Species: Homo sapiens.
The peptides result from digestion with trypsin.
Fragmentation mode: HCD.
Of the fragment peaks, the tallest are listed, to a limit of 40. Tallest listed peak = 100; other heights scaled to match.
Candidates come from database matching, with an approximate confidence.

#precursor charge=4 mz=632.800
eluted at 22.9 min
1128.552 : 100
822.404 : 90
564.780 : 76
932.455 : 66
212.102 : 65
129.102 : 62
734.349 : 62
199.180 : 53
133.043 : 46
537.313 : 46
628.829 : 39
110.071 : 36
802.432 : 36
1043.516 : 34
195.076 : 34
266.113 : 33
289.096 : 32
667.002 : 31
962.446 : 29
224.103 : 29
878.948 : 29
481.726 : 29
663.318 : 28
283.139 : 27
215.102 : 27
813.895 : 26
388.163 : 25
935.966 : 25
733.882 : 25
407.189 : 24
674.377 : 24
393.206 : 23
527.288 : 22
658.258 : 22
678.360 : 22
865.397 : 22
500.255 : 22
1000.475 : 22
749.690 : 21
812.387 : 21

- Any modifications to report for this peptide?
  Yes, the peptide carries carbamidomethylation on C4 and carbamidomethylation on C10.

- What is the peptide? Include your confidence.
  NPAC[Carbamidomethyl]SGANIC[Carbamidomethyl]QVKPNDQHFSRK
Est. probability: 99%
Other possibilities: nothing close

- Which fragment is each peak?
  110.071 -> H immonium, 129.102 -> y1-H2O, 133.043 -> C(cam) immonium, 195.076 -> b2-NH3, 212.102 -> b2, 266.113 -> b3-NH3, 283.139 -> b3, 289.096 -> internal C[Carbamidomethyl]Q, 388.163 -> internal NIC[Carbamidomethyl], 393.206 -> y6-NH3++, 537.313 -> y4, 564.780 -> y9++, 628.829 -> y10++, 658.258 -> b7, 667.002 -> y17+++, 674.377 -> y5, 678.360 -> y11++, 733.882 -> y12-NH3++, 802.432 -> y6, 813.895 -> y13-NH3++, 822.404 -> y13++, 878.948 -> y14++, 935.966 -> y15++, 1043.516 -> y18++, 1128.552 -> y9

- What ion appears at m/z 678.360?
  The signal at m/z 678.360 is annotated y11++: the last 11 residues (VKPNDQHFSRK), charge 2+.

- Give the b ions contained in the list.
  b2, b3 and b7.

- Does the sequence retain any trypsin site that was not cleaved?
  It contains 1, located after R21.

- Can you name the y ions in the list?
  y4, y5, y6, y9, y10, y11, y13, y14, y15, y17 and y18.